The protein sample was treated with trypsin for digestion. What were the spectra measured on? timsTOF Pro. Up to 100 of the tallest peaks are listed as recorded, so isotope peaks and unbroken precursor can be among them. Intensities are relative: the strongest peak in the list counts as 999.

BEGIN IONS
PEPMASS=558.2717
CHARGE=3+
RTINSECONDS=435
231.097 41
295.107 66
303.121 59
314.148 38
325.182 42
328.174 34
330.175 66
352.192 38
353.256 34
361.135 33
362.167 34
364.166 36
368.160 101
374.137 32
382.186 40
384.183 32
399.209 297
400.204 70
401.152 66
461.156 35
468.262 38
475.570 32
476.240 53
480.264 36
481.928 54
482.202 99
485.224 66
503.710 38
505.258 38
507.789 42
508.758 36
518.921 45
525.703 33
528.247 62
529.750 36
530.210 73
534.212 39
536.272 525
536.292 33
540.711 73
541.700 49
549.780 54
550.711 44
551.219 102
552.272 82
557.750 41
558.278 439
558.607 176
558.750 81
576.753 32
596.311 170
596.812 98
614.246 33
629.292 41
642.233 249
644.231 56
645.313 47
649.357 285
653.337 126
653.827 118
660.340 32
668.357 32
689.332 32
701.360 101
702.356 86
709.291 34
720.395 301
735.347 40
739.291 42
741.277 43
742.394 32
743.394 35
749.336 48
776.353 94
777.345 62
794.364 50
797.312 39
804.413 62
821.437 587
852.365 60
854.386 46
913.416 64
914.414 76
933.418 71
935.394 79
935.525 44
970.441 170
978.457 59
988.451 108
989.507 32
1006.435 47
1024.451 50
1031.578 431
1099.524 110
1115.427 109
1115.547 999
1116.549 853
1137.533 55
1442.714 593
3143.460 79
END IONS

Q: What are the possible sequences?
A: TEHNC(+57.02)PITALHHSR, probability 0.99

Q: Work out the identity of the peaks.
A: 399.209 is y3+ +HSR | 536.272 is y4+ +H | 649.357 is y5+ +L | 325.182 is y5++ | 720.395 is y6+ +A | 821.437 is y7+ +T | 1031.578 is y9+ +PI | 596.311 is y10++ +C(+57.02) | 653.337 is y11++ +N | 1442.714 is y12+ +H | 231.097 is b2+ +TE | 368.160 is b3+ +H | 482.202 is b4+ +N | 642.233 is b5+ +C(+57.02) | 739.291 is b6+ +P | 852.365 is b7+ +I | 1024.451 is b9+ +TA | 1137.533 is b10+ +L | 382.186 is y3-NH3+ | 352.192 is y6-NH3++ | 804.413 is y7-NH3+ | 507.789 is y9-NH3++ | 361.135 is b6-H2O++ | 935.394 is b8-H2O+ | 1006.435 is b9-H2O+ | 629.292 is b11-NH3++ | 552.272 is parent-H2O+++ | 558.278 is parent+++ | 558.607 is parent+++ isotope | 596.812 is y10++ isotope

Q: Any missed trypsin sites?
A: The peptide contains none.

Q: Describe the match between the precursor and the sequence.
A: The error is +2.0 ppm relative to the theoretical m/z of 558.2706.